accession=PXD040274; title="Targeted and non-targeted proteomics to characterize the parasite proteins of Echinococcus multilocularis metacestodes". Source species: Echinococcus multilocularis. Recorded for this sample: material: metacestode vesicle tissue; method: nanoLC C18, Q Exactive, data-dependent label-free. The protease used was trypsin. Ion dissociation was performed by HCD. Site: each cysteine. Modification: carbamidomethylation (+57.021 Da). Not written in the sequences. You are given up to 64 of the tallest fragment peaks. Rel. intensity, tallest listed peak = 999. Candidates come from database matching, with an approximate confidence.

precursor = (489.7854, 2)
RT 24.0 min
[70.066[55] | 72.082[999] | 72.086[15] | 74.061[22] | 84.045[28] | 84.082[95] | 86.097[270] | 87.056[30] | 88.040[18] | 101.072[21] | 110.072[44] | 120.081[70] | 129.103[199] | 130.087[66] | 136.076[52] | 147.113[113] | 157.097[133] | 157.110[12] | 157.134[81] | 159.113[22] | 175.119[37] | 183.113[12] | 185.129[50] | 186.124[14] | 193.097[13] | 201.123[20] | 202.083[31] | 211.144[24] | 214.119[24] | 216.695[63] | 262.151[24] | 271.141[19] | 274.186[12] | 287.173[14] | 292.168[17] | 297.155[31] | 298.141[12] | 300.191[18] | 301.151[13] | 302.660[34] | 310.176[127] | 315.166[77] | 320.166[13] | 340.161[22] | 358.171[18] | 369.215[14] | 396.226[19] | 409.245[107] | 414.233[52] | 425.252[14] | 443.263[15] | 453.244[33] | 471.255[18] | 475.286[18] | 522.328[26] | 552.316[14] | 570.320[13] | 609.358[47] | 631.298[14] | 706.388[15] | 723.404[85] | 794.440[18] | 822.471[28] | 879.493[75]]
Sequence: VGVNSIVYK
P(correct): 0.99
Modified residues: none
Precursor error: +1.7 ppm
Intensity explained: 76%
Cleavages seen: 8 of 8
From protein: Probable mannose-6-phosphate isomerase (PMIH, Q9GP38)
Residues: 16-24
Taxon: Echinococcus multilocularis
Residues the ladder does not order: none
Marked peaks:
mz,ion
147.113,y1+
310.176,y2+
409.245,y3+
522.328,y4+
609.358,y5+
723.404,y6+
822.471,y7+
879.493,y8+
157.097,b2+
570.320,b6+
130.087,y1-NH3+
292.168,y2-H2O+
552.316,b6-H2O+
129.103,a2+
183.113,SI-H2O internal
186.124,VN-CO internal
201.123,SI internal
202.083,NS internal
214.119,VN internal
271.141,GVN internal
297.155,NSI-H2O internal
300.191,SIV internal
301.151,VNS internal
315.166,NSI internal
358.171,GVNS internal
414.233,VNSI internal
72.082,imm(V)
84.082,imm(K-NH3)
86.097,imm(L/I)
87.056,imm(N)
136.076,imm(Y)